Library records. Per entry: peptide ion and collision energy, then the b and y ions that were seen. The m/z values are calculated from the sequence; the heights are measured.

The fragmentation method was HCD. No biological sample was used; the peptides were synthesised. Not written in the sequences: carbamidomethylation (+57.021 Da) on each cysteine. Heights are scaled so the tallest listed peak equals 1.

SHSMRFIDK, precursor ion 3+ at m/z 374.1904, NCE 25
<peaks>
147.113 | 0.26 [y1]
225.098 | 0.70 [b2]
261.650 | 0.01 [y4^2]
262.140 | 0.09 [y2]
300.140 | 0.05 [b5^2]
312.130 | 0.04 [b3]
339.700 | 0.01 [y5^2]
373.674 | 0.10 [b6^2]
375.224 | 0.02 [y3]
405.221 | 0.07 [y6^2]
430.216 | 0.08 [b7^2]
443.171 | 0.01 [b4]
448.737 | 1.00 [y7^2]
487.729 | 0.34 [b8^2]
517.266 | 0.11 [y8^2]
522.292 | 0.02 [y4]
599.272 | 0.01 [b5]
678.393 | 0.02 [y5]
746.340 | 0.02 [b6]
809.434 | 0.01 [y6]
859.424 | 0.01 [b7]
896.466 | 0.01 [y7]
</peaks>

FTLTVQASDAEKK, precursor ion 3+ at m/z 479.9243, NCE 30
<peaks>
147.113 | 0.19 [y1]
238.147 | 0.02 [y4^2]
249.123 | 0.43 [b2]
275.208 | 0.32 [y2]
295.661 | 0.02 [y5^2]
339.177 | 0.09 [y6^2]
374.695 | 0.06 [y7^2]
404.250 | 0.06 [y3]
438.725 | 0.23 [y8^2]
463.255 | 0.12 [b4]
475.287 | 0.28 [y4]
488.259 | 0.34 [y9^2]
538.783 | 0.38 [y10^2]
562.324 | 0.03 [b5]
590.314 | 0.29 [y5]
595.325 | 0.53 [y11^2]
645.849 | 0.30 [y12^2]
677.346 | 0.62 [y6]
690.382 | 0.02 [b6]
748.384 | 1.00 [y7]
761.419 | 0.02 [b7]
876.442 | 0.65 [y8]
975.511 | 0.35 [y9]
1076.558 | 0.23 [y10]
</peaks>

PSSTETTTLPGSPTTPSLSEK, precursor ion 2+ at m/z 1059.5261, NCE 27
<peaks>
147.113 | 0.01 [y1]
185.092 | 0.01 [b2]
272.124 | 0.01 [b3]
276.155 | 0.01 [y2]
363.187 | 0.04 [y3]
373.172 | 0.03 [b4]
476.271 | 0.01 [y4]
502.214 | 0.10 [b5]
563.304 | 0.01 [y5]
603.262 | 0.07 [b6]
660.356 | 0.21 [y6]
704.310 | 0.04 [b7]
761.404 | 0.03 [y7]
805.357 | 0.07 [b8]
862.452 | 0.01 [y8]
873.444 | 0.01 [y17^2]
918.441 | 0.15 [b9]
959.504 | 0.16 [y9]
1015.494 | 0.01 [b10]
1046.536 | 0.03 [y10]
1072.516 | 0.01 [b11]
1103.558 | 0.04 [y11]
1159.548 | 0.03 [b12]
1200.611 | 1.00 [y12]
1313.695 | 0.10 [y13]
1414.742 | 0.07 [y14]
1458.696 | 0.02 [b15]
1515.790 | 0.04 [y15]
1616.838 | 0.03 [y16]
1745.880 | 0.01 [y17]
</peaks>

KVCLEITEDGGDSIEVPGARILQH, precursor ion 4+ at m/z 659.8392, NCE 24
<peaks>
156.077 | 1.00 [y1]
228.171 | 0.05 [b2]
372.210 | 0.08 [b6^2]
422.733 | 0.20 [b7^2]
446.262 | 0.29 [y8^2]
495.796 | 0.16 [y9^2]
501.285 | 0.07 [b4]
544.768 | 0.08 [b9^2]
555.285 | 0.10 [y16^3]
560.317 | 0.80 [y10^2]
573.279 | 0.05 [b10^2]
598.299 | 0.24 [y17^3]
616.859 | 0.35 [y11^2]
630.328 | 0.31 [b5]
631.982 | 0.14 [y18^3]
702.819 | 0.09 [b13^2]
717.889 | 0.17 [y13^2]
743.412 | 0.67 [b6]
746.399 | 0.31 [y14^2]
774.910 | 0.41 [y15^2]
827.760 | 0.08 [b23^3]
832.424 | 0.59 [y16^2]
844.460 | 0.19 [b7]
891.516 | 0.36 [y8]
896.945 | 0.55 [y17^2]
973.502 | 0.09 [b8]
</peaks>

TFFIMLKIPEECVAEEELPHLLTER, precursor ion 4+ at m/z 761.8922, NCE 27
<peaks>
175.119 | 0.16 [y1]
249.123 | 0.86 [b2]
396.192 | 0.32 [b3]
433.248 | 0.24 [y7^2]
489.790 | 0.18 [y8^2]
509.276 | 0.18 [b4]
684.330 | 0.32 [y17^3]
718.873 | 0.55 [y12^2]
768.407 | 0.24 [y13^2]
840.430 | 0.36 [b14^2]
846.098 | 0.18 [y21^3]
848.422 | 0.17 [y14^2]
865.489 | 1.00 [y7]
883.792 | 0.27 [y22^3]
932.815 | 0.46 [y23^3]
977.465 | 0.18 [y16^2]
1025.991 | 0.82 [y17^2]
1082.533 | 0.29 [y18^2]
1146.581 | 0.20 [y19^2]
</peaks>

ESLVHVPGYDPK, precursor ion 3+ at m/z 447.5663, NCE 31
<peaks>
147.113 | 0.15 [y1]
217.082 | 0.01 [b2]
244.166 | 1.00 [y2]
330.166 | 0.01 [b3]
338.669 | 0.03 [y6^2]
359.193 | 0.02 [y3]
429.234 | 0.01 [b4]
456.732 | 0.04 [y8^2]
506.267 | 0.03 [y9^2]
522.256 | 0.02 [y4]
562.809 | 0.01 [y10^2]
566.293 | 0.05 [b5]
579.277 | 0.09 [y5]
606.325 | 0.01 [y11^2]
665.362 | 0.02 [b6]
676.330 | 0.37 [y6]
775.398 | 0.06 [y7]
819.436 | 0.01 [b8]
912.457 | 0.01 [y8]
</peaks>

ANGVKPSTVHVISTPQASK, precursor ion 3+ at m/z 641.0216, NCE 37
<peaks>
147.113 | 0.74 [y1]
186.087 | 0.28 [b2]
234.145 | 0.37 [y2]
243.109 | 0.51 [b3]
305.182 | 0.42 [y3]
342.177 | 0.17 [b4]
433.241 | 0.10 [y4]
496.270 | 0.99 [b10^2]
530.293 | 1.00 [y5]
545.804 | 0.21 [b11^2]
631.341 | 0.19 [y6]
718.373 | 0.52 [y7]
726.396 | 0.21 [y14^2]
755.405 | 0.18 [b8]
831.457 | 0.76 [y8]
854.473 | 0.66 [b9]
930.525 | 0.38 [y9]
1067.584 | 0.14 [y10]
</peaks>

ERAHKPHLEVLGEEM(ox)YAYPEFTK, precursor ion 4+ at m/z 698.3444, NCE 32
<peaks>
147.113 | 0.09 [y1]
248.160 | 0.10 [y2]
311.166 | 0.07 [y5^2]
311.675 | 0.04 [b5^2]
392.697 | 0.03 [y6^2]
395.229 | 0.18 [y3]
428.730 | 0.05 [b7^2]
456.590 | 0.02 [b12^3]
485.272 | 0.08 [b8^2]
494.247 | 0.10 [b4]
499.604 | 0.04 [b13^3]
524.271 | 0.05 [y4]
542.618 | 0.12 [b14^3]
549.794 | 0.07 [b9^2]
591.630 | 0.14 [b15^3]
599.328 | 0.23 [b10^2]
621.324 | 1.00 [y5]
622.342 | 0.45 [b5]
655.870 | 0.43 [b11^2]
684.381 | 0.29 [b12^2]
748.902 | 0.66 [b13^2]
766.377 | 0.07 [y19^3]
784.388 | 0.73 [y6]
813.423 | 0.82 [b14^2]
855.425 | 0.57 [y7]
886.941 | 0.51 [b15^2]
968.473 | 0.08 [b16^2]
1003.991 | 0.09 [b17^2]
1018.488 | 0.32 [y8]
1165.523 | 0.03 [y9]
</peaks>